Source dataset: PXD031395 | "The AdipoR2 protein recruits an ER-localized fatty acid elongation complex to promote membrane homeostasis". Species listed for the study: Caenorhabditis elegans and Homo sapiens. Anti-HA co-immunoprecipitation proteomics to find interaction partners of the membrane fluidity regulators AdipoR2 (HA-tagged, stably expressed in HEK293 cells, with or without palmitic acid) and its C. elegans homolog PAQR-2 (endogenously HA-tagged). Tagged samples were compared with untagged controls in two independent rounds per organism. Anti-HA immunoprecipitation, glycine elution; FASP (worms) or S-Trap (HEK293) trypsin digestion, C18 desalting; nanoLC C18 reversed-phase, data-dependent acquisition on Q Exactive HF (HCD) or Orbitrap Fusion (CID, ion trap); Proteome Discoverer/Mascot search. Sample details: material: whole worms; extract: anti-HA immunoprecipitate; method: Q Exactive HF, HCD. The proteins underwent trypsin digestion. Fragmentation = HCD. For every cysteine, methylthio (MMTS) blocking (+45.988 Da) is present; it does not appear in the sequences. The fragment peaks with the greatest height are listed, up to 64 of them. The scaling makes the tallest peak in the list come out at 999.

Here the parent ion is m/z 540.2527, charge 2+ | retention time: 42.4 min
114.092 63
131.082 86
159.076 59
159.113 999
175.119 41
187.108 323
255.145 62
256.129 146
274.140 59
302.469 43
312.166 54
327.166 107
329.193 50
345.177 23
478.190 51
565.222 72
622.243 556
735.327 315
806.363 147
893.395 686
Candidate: SVSALGSCGPR - 0.99
Chemical formula: C42H74N14O15S2
Mass error: +0.8 ppm
Explained intensity: 97%
Cleavages seen: 8 of 10
Precursor neutral mass: 1078.491 Da
Stretches of unproven order: S1-V2, G9-P10
Assigned peaks: 131.082: internal-SA-28, 159.076: internal-SA, 159.113: a2, 175.119: y1, 187.108: b2, 255.145: y2-17, 256.129: b3-18, 274.140: b3, 312.166: y3-17, 327.166: b4-18, 329.193: y3, 345.177: b4, 478.190: y4, 565.222: y5, 622.243: y6, 735.327: y7, 806.363: y8, 893.395: y9